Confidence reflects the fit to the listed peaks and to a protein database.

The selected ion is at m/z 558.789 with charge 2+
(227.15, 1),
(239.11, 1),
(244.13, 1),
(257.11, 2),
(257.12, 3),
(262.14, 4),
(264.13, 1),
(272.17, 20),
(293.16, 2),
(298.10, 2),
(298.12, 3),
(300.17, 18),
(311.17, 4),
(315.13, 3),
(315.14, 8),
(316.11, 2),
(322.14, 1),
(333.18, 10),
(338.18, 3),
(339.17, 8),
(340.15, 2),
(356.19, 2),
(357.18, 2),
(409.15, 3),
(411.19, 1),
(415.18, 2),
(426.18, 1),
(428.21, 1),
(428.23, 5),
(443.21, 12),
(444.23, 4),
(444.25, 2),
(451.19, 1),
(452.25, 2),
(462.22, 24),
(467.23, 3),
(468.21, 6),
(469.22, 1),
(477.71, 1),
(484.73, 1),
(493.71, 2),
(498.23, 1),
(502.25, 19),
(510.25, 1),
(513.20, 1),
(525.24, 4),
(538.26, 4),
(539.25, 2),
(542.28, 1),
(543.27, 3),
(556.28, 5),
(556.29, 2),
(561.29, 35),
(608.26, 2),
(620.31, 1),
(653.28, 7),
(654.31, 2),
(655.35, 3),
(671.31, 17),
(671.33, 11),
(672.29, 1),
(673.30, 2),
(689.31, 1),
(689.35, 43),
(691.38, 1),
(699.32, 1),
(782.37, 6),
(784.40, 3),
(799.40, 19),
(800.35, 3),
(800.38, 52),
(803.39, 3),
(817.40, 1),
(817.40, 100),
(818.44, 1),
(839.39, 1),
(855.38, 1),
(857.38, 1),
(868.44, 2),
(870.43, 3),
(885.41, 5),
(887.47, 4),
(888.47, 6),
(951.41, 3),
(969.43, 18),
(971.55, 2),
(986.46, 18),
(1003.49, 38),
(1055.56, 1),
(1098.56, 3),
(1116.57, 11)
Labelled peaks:
262.14 y2
333.18 y3
462.22 y4
561.29 y5
689.35 y6
817.40 y7
1003.49 y8
502.25 y8 2+
300.17 b2
428.23 b3
556.29 b4
655.35 b5
784.40 b6
244.13 y2-H2O
543.27 y5-H2O
671.33 y6-H2O
799.40 y7-H2O
800.38 y7-NH3
986.46 y8-NH3
272.17 a2
1116.57 p
298.10 internal EAD-H2O
315.14 internal WQ
316.11 internal EAD
339.17 internal QVE-H2O
356.19 internal QQV
357.18 internal QVE
415.18 internal VEAD
443.21 internal WQQ
Sequence: IWQQVEADK (confidence 0.99)
Mods: none
Share of listed intensity explained: 73%
Bonds covered: 7 of 8
Protein match: Trigger factor (tig, B8GX17)
Protein positions: 320-328
Precursor neutral mass: 1115.563 Da
Cleavage: one end was not made by the enzyme
Residues the ladder does not order: D8-K9

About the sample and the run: Taxon: Caulobacter vibrioides NA1000. Sample details: strain: NA1000; material: whole cells. For digestion, trypsin was used. Acquisition was done on timsTOF Pro.